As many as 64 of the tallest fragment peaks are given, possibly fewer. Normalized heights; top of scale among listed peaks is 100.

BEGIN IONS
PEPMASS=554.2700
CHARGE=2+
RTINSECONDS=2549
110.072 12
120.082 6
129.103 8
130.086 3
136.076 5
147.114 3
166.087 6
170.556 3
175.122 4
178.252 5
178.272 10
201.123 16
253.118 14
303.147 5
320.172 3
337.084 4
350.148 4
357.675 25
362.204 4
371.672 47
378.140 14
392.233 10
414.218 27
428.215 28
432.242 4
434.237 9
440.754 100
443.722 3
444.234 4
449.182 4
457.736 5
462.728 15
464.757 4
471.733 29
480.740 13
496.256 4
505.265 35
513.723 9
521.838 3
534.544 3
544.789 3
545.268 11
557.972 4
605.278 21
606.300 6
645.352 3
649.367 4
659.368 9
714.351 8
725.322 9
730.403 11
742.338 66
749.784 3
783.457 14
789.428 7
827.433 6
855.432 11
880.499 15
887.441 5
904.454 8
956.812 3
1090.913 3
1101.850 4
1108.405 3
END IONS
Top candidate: (-17.03)-QEHARHISF (confidence 0.99)
Formula: C49H70N16O14 | Calculated monoisotopic mass: 1106.5257 Da | Precursor error: -0.3 ppm | Intensity explained: 48% | Organism: Homo sapiens | Order taken from the database: Q1-E2
Fragment assignments:
mz,ion
110.07,H immonium
120.08,F immonium
166.09,y1
201.12,IS internal
253.12,y2
303.15,b5 2+
350.15,a3
371.67,b6 2+
378.14,b3
428.22,b7 2+
434.24,y7 2+
449.18,b4
462.73,b8-H2O 2+
471.73,b8 2+
545.27,precursor-H2O 2+
605.28,b5
659.37,y5
714.35,a6
725.32,b6-NH3
730.40,y6
742.34,b6
827.43,a7
855.43,b7

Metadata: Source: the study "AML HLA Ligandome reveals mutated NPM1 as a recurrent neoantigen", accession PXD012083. Sample origin: Homo sapiens. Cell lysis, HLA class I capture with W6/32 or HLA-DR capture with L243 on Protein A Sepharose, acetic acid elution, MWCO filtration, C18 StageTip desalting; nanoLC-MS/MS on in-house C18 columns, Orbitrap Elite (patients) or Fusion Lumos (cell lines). Conditions of this sample: clinical group: acute myeloid leukemia; extract: HLA-bound peptides (immunoprecipitation). The spectra come from peptides that were not subjected to protease digestion. MS2 fragmentation method: HCD.